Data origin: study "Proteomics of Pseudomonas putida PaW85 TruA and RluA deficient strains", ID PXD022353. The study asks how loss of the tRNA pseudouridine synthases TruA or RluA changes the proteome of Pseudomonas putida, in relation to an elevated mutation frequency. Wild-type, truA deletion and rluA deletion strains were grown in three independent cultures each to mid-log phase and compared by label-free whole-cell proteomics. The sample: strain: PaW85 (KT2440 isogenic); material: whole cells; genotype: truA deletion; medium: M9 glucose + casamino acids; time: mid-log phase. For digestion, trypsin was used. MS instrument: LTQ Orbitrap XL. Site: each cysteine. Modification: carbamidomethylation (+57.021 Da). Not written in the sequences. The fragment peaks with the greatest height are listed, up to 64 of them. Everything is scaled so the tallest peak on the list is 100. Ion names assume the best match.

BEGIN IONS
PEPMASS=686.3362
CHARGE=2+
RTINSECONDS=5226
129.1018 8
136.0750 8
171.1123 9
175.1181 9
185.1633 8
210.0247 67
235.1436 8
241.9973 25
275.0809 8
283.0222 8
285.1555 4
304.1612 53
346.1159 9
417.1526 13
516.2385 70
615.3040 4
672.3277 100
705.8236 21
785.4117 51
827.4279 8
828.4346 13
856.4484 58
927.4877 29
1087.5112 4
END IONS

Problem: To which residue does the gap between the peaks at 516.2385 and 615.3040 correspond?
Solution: The gap equals 99.0655 and corresponds to valine (V), which has a residue mass of 99.0684.

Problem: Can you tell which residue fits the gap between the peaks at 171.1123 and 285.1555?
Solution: The distance between the peaks is 114.0432, which fits the residue mass of asparagine (N), 114.0429.

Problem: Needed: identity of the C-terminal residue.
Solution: Arginine (R)

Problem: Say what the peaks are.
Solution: y1 = 175.1181 | y2 = 304.1612 | y4 = 516.2385 | y5 = 615.3040 | y6 = 672.3277 | y7 = 785.4117 | y9 = 927.4877 | y10 = 1087.5112 | b2 = 171.1123 | b3 = 285.1555 | internal NC = 275.0809 | internal ANC = 346.1159 | internal ANCA = 417.1526

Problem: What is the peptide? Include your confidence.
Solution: VANCAAIGVPDER
Est. probability: 0.99

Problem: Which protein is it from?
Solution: Long-chain-fatty-acid--CoA ligase (fadD-II, Q88EB6), residues 489 to 501.

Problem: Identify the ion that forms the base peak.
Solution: For m/z 672.3277, the assignment is y6: the last 6 residues (GVPDER), charge 1+.

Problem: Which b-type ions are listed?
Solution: b2 and b3.

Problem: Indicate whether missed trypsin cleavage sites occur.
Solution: None present.